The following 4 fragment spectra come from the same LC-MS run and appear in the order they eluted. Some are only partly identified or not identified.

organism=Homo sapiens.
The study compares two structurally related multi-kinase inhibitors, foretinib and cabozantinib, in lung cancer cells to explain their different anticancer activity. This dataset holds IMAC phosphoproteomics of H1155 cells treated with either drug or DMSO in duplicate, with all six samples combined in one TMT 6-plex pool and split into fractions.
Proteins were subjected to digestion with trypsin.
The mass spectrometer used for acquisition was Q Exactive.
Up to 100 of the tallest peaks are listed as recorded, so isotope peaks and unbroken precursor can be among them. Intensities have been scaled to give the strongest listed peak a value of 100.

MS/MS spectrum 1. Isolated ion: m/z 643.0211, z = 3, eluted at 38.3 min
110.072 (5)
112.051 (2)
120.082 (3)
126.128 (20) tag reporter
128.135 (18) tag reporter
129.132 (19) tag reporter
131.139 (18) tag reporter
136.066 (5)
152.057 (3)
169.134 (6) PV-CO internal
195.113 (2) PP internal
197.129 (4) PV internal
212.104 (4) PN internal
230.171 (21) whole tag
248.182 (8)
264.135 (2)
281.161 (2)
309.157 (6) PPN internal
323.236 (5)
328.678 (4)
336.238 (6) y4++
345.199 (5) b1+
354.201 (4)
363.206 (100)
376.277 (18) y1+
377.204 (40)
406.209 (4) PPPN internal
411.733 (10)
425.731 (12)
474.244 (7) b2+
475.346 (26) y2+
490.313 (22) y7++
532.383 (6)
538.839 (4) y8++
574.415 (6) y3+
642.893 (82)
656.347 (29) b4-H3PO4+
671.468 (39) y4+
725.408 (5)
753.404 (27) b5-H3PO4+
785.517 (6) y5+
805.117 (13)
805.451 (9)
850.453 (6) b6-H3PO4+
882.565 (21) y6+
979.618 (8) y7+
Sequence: (+229.16)-DEIS(+79.97)PPPPNPVVK(+229.16) (0.99)
Formula: C79[13C]8H142N17[15N]2O27P
Calculated monoisotopic mass: 1926.0269 Da
Share of listed intensity explained: 53%
Neutral mass: 1926.041 Da
Specificity: one end was not made by the enzyme
Order not fixed by the main ion series: I3-P5

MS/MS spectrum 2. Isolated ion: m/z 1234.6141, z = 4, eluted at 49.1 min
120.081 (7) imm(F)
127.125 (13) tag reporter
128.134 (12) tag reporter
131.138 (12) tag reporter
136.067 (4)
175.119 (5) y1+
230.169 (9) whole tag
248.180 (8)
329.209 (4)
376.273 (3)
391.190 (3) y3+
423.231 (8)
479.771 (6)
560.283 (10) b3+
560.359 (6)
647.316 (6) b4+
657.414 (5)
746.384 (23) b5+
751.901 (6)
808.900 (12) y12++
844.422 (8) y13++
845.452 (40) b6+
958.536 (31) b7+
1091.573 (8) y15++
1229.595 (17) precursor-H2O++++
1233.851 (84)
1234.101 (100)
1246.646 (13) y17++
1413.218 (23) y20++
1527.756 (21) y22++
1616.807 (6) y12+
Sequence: (+229.16)-NTDSVVIFSGEGSDELTQGYIYFHK(+229.16)APSPEK(+229.16)AEEESER picked at isotope +2 (0.75); (+229.16)-NTDSVVIFSGEGSDELTQ(+0.98)GYIYFHK(+229.16)APSPEK(+229.16)AEEESER picked at isotope +1 (0.15)
Neutral mass: 4934.427 Da (M+2 peak)

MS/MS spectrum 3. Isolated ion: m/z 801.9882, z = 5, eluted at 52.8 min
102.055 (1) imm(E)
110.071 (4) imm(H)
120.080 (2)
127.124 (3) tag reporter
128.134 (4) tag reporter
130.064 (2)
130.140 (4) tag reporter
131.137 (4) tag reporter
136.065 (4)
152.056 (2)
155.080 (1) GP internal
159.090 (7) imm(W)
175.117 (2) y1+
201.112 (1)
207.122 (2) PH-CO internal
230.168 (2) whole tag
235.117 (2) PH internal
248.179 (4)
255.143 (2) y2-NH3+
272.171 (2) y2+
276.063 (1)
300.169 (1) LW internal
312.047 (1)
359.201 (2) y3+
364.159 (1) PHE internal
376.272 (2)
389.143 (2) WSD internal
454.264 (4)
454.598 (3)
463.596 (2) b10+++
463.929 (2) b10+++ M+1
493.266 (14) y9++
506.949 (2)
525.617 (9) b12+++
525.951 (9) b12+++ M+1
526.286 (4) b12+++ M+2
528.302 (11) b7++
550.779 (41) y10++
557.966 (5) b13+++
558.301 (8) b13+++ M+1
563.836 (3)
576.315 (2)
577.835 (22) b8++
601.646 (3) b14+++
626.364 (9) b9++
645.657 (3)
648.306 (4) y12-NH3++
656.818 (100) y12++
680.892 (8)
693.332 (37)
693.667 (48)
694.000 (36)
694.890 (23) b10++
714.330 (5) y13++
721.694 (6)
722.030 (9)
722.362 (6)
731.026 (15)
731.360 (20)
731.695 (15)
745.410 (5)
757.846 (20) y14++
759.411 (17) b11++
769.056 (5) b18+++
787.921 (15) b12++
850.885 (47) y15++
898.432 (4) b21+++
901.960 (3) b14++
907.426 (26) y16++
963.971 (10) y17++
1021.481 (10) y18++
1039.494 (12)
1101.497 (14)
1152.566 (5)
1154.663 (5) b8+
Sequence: [+229.1629]-ALDRLQEVPHEGPMC[+58.0055]DLLWSDPDDRGGWGISPR picked at isotope +1 (0.90)
Neutral mass: 4004.905 Da (M+1 peak)

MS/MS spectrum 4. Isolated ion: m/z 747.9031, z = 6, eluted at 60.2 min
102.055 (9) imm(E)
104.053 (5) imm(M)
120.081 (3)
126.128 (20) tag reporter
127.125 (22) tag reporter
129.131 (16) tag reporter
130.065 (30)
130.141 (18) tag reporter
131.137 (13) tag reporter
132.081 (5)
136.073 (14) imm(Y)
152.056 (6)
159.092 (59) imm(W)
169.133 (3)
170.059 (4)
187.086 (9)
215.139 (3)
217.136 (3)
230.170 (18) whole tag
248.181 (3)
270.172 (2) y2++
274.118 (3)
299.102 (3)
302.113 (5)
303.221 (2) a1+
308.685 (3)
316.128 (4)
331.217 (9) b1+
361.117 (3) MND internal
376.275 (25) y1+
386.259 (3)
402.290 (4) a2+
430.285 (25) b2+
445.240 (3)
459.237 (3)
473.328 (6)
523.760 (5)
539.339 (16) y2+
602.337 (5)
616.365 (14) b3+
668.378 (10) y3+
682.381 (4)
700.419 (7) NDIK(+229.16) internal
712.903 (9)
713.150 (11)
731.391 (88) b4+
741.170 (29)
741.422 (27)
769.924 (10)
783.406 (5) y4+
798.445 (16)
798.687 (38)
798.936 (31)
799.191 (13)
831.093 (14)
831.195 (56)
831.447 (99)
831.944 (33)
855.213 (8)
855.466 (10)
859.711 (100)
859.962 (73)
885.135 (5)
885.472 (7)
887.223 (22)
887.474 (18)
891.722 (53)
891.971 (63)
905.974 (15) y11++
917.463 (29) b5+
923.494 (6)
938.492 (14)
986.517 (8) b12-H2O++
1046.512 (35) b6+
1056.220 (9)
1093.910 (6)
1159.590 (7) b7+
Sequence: (+229.16)-TVWDWELMNDIK(+229.16)PIWQRPSK(+229.16)EVEEDEYK(+229.16) picked at isotope +2 (0.70); (+229.16)-TVWDWELMN(+0.98)DIK(+229.16)PIWQRPSK(+229.16)EVEEDEYK(+229.16) picked at isotope +1 (0.15)
Neutral mass: 4481.375 Da (M+2 peak)